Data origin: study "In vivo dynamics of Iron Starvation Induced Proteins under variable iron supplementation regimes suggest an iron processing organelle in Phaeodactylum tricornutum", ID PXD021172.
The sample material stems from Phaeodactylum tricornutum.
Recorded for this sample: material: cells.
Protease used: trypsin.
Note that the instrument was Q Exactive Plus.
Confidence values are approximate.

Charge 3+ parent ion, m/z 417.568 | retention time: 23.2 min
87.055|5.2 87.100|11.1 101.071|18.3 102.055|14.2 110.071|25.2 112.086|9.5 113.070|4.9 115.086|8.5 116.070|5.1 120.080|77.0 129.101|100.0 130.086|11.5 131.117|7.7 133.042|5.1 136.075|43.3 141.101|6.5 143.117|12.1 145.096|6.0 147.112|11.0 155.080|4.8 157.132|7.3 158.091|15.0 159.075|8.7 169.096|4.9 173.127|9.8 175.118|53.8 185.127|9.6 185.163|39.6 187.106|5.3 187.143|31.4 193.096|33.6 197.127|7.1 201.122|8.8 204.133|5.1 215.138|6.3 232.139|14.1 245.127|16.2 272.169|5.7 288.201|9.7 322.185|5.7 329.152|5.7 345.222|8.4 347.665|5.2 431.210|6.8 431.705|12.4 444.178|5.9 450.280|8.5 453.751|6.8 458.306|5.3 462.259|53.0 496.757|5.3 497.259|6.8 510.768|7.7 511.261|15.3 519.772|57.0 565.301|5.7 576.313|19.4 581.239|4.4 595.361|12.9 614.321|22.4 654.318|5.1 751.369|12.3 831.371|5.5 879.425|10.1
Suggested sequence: VIDGRDHLLGR (90%)
Elemental formula: C53H91N19O16
Matched intensity: 35%
Marked peaks: {"y1": 175.118, "y2": 232.139, "y3": 345.222, "y4": 458.306, "y5": 595.361, "y8^2+": 462.259, "y9^2+": 519.772, "y10^2+": 576.313, "y1-NH3": 158.091, "y9-H2O^2+": 510.768, "y9-NH3^2+": 511.261, "a2": 185.163, "DGR internal": 329.152, "DGRD internal": 444.178, "immonium H": 110.071, "immonium R-NH3": 112.086}